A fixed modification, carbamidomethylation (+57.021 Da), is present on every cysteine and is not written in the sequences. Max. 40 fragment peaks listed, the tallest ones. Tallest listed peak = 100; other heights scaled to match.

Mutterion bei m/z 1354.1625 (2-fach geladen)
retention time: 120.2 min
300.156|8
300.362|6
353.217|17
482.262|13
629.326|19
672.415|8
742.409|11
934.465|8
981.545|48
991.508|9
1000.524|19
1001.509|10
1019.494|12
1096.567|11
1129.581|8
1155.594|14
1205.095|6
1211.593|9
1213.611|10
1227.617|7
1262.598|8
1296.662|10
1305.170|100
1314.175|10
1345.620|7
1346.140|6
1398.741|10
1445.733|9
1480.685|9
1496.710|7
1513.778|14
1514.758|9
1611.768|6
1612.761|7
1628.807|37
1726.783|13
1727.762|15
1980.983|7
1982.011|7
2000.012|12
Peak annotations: 353.217 = y3 +MAK[Label:2H(4)], 482.262 = y4 +E, 629.326 = y5 +F, 742.409 = y6 +L, 981.545 = y9 +PAA, 1096.567 = y10 +D, 1211.593 = y11 +D, 1480.685 = y14 +GPD, 2000.012 = y18, 1000.524 = y18(2+), 300.156 = b3 +IAD, 1227.617 = b10, 1496.710 = b13 +GPD, 1611.768 = b14 +D, 1726.783 = b15 +D, 1982.011 = y18-18, 991.508 = y18-18(2+), 1155.594 = y21-98(2+), 1398.741 = b13-98, 1513.778 = b14-98, 1628.807 = b15-98, 934.465 = b18-98(2+), 1980.983 = b19-98, 1305.170 = p-98(2+), 1345.620 = p-17(2+), 1612.761 = b14+i
Ranking:
* IADLQS[Phospho]PLFR[Label:13C(6)]GPDDDPAALFEMAK[Label:2H(4)] (highly likely, 90%)
Modified residues: phosphorylation on S6, a heavy SILAC label on R10 and a SILAC label on K24 | Formula: C111[13C]6H178[2H]4N29O40PS | Calculated monoisotopic mass: 2706.3010 Da | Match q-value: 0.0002 | Source protein: Sacsin (SACS, Q9NZJ4) | Position in protein: 1774-1797 | Organism: Homo sapiens | Stretches of unproven order: I1-D3, L4-S6, P7-R10, G11-D13, P16-A18, M22-K24

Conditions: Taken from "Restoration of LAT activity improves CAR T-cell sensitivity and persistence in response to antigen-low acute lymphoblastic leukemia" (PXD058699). Origin (species): Homo sapiens. Experimental condition: strain: Jurkat (CD22BBz CAR clone) co-incubated with NALM6; material: cells; time: 15 min co-incubation; extract: phosphopeptides (TiO2 and Fe-NTA enrichment); fraction: high pH fraction 11. The proteins had been digested by trypsin. Instrument used: Q Exactive HF-X. Fragmentation used: HCD.